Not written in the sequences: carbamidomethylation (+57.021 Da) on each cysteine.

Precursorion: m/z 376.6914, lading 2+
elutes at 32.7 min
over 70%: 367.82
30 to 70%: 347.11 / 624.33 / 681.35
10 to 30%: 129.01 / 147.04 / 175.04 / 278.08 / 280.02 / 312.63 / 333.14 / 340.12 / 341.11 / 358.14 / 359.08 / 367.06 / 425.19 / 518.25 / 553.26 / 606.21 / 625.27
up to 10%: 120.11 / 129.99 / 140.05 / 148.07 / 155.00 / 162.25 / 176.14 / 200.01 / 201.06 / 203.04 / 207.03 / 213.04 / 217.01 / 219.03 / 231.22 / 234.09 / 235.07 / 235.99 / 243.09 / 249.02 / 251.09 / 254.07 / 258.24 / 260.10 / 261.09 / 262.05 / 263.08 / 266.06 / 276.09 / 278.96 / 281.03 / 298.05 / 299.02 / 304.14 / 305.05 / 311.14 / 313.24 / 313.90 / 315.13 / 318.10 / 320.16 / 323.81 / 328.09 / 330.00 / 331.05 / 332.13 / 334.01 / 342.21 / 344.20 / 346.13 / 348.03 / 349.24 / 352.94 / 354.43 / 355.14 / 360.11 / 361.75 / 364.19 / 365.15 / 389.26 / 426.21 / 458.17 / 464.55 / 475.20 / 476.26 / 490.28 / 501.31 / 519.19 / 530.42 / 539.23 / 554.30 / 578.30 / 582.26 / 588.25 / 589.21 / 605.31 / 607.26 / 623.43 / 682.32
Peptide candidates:
1. AGAQFMK 99%
Mods: none
Monoisotopic mass: 751.3687 Da
Error: -0.6 ppm
Matched intensity: 49%
Backbone bonds with an ion: 6 of 6
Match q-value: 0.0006
From protein: 2-oxoglutarate ferredoxin oxidoreductase subunit alpha (HNR31_003389, A0A7V9Z9W7)
Taxon: Thermaerobacillus caldiproteolyticus
Observed mass: 751.368 Da
Labelled peaks: y1 at 147.04, y2 at 278.08, y3 at 425.19, y4 at 553.26, y5 at 624.33, y5++ at 312.63, y6 at 681.35, b2 at 129.01, b3 at 200.01, b4 at 328.09, b5 at 475.20, b6 at 606.21, y2-NH3 at 261.09, b4-NH3 at 311.14, b5-NH3 at 458.17, b6-H2O at 588.25, b6-NH3 at 589.21, prec-H2O++ at 367.82, imm. F at 120.11, y3 isotope at 426.21, b5 isotope at 476.26, y4 isotope at 554.30, y5 isotope at 625.27, y6 isotope at 682.32

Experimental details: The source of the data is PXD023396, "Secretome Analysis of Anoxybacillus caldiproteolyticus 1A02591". Source organism: Thermaerobacillus caldiproteolyticus. Experimental condition: strain: 1A02591; material: culture supernatant (secretome); medium: casein medium (0.3% casein, 0.2% yeast extract, artificial seawater, pH 7.5); time: 12 h growth at 55°C; extract: TCA/acetone precipitated proteins, trypsin digest; genome: JAEILW000000000. The enzyme used for digestion was trypsin. Fragment spectra were generated by CID and measured on LTQ Orbitrap Elite. Fragments were measured at unit resolution, so match them within 0.5 m/z.